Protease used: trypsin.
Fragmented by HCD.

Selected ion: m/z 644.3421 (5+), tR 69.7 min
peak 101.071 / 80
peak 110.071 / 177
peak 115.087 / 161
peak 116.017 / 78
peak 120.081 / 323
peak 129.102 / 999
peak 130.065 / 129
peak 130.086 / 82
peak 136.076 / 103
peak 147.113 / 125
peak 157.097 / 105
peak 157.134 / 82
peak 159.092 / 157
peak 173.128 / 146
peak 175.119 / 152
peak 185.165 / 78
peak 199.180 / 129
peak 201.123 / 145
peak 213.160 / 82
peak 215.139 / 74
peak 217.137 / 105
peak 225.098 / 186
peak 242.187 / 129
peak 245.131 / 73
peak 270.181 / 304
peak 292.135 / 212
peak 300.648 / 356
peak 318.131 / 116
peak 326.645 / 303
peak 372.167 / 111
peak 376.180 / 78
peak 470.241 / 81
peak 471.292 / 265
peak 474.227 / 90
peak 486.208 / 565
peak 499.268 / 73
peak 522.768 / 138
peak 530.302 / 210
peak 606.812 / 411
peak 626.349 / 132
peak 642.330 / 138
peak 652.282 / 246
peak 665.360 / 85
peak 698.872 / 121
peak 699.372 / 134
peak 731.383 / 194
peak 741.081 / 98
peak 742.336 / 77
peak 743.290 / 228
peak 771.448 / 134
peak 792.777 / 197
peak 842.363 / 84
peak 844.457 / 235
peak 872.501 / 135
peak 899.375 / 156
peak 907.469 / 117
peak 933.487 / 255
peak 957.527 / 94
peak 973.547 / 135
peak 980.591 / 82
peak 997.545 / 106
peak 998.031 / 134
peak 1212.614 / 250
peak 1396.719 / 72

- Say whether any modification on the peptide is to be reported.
  Yes, the peptide is modified: carbamidomethylation on C6 and carbamidomethylation on C22.

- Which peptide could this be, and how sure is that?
  - SHFNPC(+57.02)VGVLIKPSWVLAPAHC(+57.02)YLPNLK (almost certain)

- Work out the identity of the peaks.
  imm(H) at 110.071, imm(F) at 120.081, y1-H2O at 129.102, y1-NH3 at 130.086, imm(Y) at 136.076, y1 at 147.113, int VG at 157.097, imm(W) at 159.092, int VL-CO at 185.165, int VL at 213.160, b2 at 225.098, y2-H2O at 242.187, int GVL at 270.181, b5^2 at 292.135, b3 at 372.167, int PSWV at 470.241, y4 at 471.292, b4 at 486.208, y13^3 at 499.268, y8^2 at 522.768, y10^2 at 606.812, y11^2 at 642.330, y17^3 at 665.360, y12^2 at 698.872, y12^2 isotope at 699.372, int PAHC(+57.02)YL at 742.336, b6 at 743.290, y21^3 at 792.777, b7 at 842.363, b8 at 899.375, y7 at 907.469, y16^2 at 933.487, y17^2 at 997.545, y10 at 1212.614

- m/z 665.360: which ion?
  That peak, m/z 665.360, is y17^3: the last 17 residues (KPSWVLAPAHCYLPNLK), charge 3+.

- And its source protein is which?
  Probable inactive serine protease 37 (PRSS37, A4D1T9), residues 35 to 62.

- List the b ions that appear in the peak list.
  b2, b3, b4, b5, b6, b7 and b8.